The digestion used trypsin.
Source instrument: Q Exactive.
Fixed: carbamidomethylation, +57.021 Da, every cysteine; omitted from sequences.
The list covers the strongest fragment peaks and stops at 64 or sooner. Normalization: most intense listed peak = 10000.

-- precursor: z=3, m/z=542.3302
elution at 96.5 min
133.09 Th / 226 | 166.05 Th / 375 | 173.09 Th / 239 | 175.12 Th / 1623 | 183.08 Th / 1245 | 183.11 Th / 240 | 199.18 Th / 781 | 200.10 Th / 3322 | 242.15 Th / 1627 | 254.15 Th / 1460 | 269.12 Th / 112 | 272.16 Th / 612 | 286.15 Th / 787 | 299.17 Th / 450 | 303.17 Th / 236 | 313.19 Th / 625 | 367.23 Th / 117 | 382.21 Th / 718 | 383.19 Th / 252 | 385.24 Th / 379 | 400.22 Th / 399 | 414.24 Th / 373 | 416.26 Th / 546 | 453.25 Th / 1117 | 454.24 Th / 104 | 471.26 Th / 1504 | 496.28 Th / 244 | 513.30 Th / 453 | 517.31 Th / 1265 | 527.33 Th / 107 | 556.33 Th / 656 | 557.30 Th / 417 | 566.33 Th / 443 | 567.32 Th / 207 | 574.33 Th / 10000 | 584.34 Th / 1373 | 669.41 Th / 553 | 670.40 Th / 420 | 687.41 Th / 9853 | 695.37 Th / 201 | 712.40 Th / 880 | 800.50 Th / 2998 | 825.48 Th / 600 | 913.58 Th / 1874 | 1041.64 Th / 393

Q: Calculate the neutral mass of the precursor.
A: 1623.969 Da = 3 × (m/z − 1.00728).

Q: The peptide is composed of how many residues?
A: A total of 15 residues.

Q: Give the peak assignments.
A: [(175.12, "y1"), (303.17, "y2"), (416.26, "y3"), (517.31, "y4"), (574.33, "y5"), (687.41, "y6"), (800.50, "y7"), (913.58, "y8"), (1041.64, "y9"), (200.10, "b2"), (299.17, "b3"), (400.22, "b4"), (471.26, "b5"), (584.34, "b6"), (712.40, "b7"), (825.48, "b8"), (286.15, "y2-NH3"), (556.33, "y5-H2O"), (557.30, "y5-NH3"), (669.41, "y6-H2O"), (183.08, "b2-NH3"), (382.21, "b4-H2O"), (383.19, "b4-NH3"), (453.25, "b5-H2O"), (566.33, "b6-H2O"), (567.32, "b6-NH3"), (695.37, "b7-NH3"), (173.09, "int. TA"), (242.15, "int. LQ"), (254.15, "int. VTA-H2O"), (272.16, "int. VTA"), (313.19, "int. ALQ"), (385.24, "int. VTAL"), (414.24, "int. TALQ")]

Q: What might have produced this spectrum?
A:
* AQVTALQLIIGTLQR [secure, 99%]

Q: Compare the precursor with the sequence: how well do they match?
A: The m/z calculates to 542.3297, so the error is +1.0 ppm.

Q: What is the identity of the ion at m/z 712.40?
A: m/z 712.40 is identified as b7, representing the first 7 residues (AQVTALQ), charge 1+.